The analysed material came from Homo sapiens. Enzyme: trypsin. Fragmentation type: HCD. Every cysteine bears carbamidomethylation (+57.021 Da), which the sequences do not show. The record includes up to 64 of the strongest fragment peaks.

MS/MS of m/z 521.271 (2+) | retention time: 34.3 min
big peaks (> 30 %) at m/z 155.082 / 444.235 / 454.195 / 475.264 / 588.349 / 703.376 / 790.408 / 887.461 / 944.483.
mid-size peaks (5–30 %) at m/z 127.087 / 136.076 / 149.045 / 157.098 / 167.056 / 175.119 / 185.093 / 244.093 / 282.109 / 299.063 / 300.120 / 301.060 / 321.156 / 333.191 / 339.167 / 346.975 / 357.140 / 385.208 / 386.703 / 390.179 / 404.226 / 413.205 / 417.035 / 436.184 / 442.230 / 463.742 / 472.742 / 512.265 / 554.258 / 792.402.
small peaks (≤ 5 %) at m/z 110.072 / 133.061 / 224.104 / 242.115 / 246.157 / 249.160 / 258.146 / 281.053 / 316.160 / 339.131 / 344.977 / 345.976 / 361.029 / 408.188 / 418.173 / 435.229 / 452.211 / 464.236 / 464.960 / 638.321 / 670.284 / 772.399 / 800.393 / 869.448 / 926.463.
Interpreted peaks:
175.12: y1 +R
246.16: y2 +A
333.19: y3 +S
404.23: y4 +A
475.26: y5 +A
588.35: y6 +I
703.38: y7 +D
790.41: y8 +S
887.46: y9 +P
444.24: y9(2+)
944.48: y10 +G
472.74: y10(2+)
155.08: b2 +PG
339.17: b4 +PS
454.20: b5 +D
638.32: b7 +IA
316.16: y3-NH3
772.40: y8-H2O
386.70: y8-H2O(2+)
869.45: y9-H2O
435.23: y9-H2O(2+)
463.74: y10-H2O(2+)
464.24: y10-NH3(2+)
321.16: b4-H2O
436.18: b5-H2O
127.09: a2
512.27: prec-H2O(2+)
157.10: int PS-CO
185.09: int PS
224.10: int GPS-H2O
242.12: int GPS
282.11: int PSD-H2O
300.12: int PSD
357.14: int GPSD
413.21: int PSDI
Call: PGPSDIAASAR (99%)
Chemical formula: C43H72N14O16 | Calculated mass: 1040.5251 Da | Matched intensity: 83% | Bonds covered: 10 of 10 | Organism: Homo sapiens | Residues whose order the peaks leave open: none